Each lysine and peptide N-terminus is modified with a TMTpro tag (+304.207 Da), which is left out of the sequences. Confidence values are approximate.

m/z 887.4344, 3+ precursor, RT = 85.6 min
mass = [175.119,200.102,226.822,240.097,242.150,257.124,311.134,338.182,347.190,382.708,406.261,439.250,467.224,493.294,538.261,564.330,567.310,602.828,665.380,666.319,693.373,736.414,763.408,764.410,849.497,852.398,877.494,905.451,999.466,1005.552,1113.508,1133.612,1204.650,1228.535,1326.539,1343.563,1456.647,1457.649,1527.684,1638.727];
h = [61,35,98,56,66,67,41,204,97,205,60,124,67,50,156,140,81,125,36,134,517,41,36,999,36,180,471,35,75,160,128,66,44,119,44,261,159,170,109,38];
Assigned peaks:
m/z 175.119: y1+ +R
m/z 338.182: y2+ +Y
m/z 467.224: y3+ +E
m/z 538.261: y4+ +A
m/z 666.319: y5+ +Q
m/z 852.398: y6+ +W
m/z 999.466: y7+ +F
m/z 1113.508: y8+ +N
m/z 1228.535: y9+ +D
m/z 1343.563: y10+ +D
m/z 1456.647: y11+ +I
m/z 1527.684: y12+ +A
m/z 406.261: b1+ +T
m/z 493.294: b2+ +S
m/z 564.330: b3+ +A
m/z 693.373: b4+ +E
m/z 764.410: b5+ +A
m/z 877.494: b6+ +L
m/z 1005.552: b7+ +Q
m/z 1133.612: b8+ +Q
m/z 1204.650: b9+ +A
m/z 1326.539: y10-NH3+
m/z 1638.727: y13-NH3+
m/z 665.380: a4+
m/z 736.414: a5+
m/z 849.497: a6+
m/z 200.102: internal QA
m/z 242.150: internal LQ
m/z 257.124: internal QQ
m/z 1457.649: y11+ M+1
Call: TSAEALQQAIDDNFWQAEYR
Chance of being right: 99%
Formula: C111[13C]7H175N29[15N]2O39
Theoretical neutral mass: 2659.2839 Da
Error: -0.9 ppm
Matched intensity: 84%
Bond coverage: 19 of 19
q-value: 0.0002
Precursor neutral mass: 2659.281 Da
Residues the ladder does not order: none

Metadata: enzyme=trypsin. The mass spectrometer was Orbitrap Fusion Lumos.